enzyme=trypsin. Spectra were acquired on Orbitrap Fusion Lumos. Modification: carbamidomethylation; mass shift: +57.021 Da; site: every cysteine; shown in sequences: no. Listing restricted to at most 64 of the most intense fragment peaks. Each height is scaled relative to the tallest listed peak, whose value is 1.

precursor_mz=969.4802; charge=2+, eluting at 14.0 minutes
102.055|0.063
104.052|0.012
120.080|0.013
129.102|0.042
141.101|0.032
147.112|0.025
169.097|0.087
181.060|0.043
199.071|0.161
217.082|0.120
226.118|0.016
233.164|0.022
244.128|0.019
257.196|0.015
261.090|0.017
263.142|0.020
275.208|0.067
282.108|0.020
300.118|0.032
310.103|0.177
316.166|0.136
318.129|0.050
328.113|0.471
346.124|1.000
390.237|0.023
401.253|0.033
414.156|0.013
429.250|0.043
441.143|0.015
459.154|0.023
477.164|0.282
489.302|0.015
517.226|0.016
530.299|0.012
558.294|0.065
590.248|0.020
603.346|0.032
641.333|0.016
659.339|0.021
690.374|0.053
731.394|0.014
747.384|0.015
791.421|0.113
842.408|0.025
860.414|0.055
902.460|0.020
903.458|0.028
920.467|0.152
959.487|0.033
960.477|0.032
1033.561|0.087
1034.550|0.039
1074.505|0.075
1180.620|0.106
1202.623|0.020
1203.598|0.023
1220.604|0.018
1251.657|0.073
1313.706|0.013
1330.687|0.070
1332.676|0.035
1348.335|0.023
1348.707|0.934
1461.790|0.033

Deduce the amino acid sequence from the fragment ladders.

From precursor m/z 969.4802 and charge 2+, the neutral mass comes to 1936.946 Da.

Series: y; read from: C-terminus; start: water plus a proton (19.018):
y1 147.112: +128.094 = K
y2 275.208: +128.096 = K
y3 390.237: +115.029 = D
y4 489.302: +99.065 = V
y5 603.346: +114.044 = N
y6 690.374: +87.028 = S
y7 791.421: +101.047 = T
y8 920.467: +129.046 = E
y9 1033.561: +113.094 = L/I
y10 1180.620: +147.059 = F
y11 1251.657: +71.037 = A
y12 1348.707: +97.050 = P
y13 1461.790: +113.083 = L/I
Whole peptide (MH+) minus the last y ion: 476.16 = a gap of unknown composition

b series from the N-terminal end, starting value H+ (1.007):
b2 217.082: +216.075 = possibly D + T, or E + S (order not shown)
b3 346.124: +129.042 = E
b4 477.164: +131.040 = M
b5 590.248: +113.084 = L/I

Result: [216.075 Da]EMLPAFLETSNVDKK, incomplete where a mass is shown. I and L are not distinguished.

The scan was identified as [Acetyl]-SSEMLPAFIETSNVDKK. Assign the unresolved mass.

216.075: [Acetyl]-SS, 216.075 by calculation
The whole peptide comes to 1936.945 Da, against 1936.946 measured.

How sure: very strong
Ions assigned: {"y1": 147.112, "y2": 275.208, "y3": 390.237, "y4": 489.302, "y5": 603.346, "y6": 690.374, "y7": 791.421, "y8": 920.467, "y9": 1033.561, "y10": 1180.620, "y11": 1251.657, "y12": 1348.707, "y13": 1461.790, "y13 2+": 731.394, "b2": 217.082, "b3": 346.124, "b4": 477.164, "b5": 590.248, "y1-H2O": 129.102, "y2-H2O": 257.196, "y8-H2O": 902.460, "y12-H2O": 1330.687, "b2-H2O": 199.071, "b3-H2O": 328.113, "b4-H2O": 459.154, "a1": 102.055, "a3": 318.129, "precursor-H2O 2+": 960.477, "internal PA-CO": 141.101, "internal PA": 169.097, "internal DK": 244.128, "internal EM": 261.090, "internal PAF": 316.166, "internal LPAF": 429.250, "internal PAFIE": 558.294, "internal PAFIET": 659.339, "M immonium": 104.052, "F immonium": 120.080}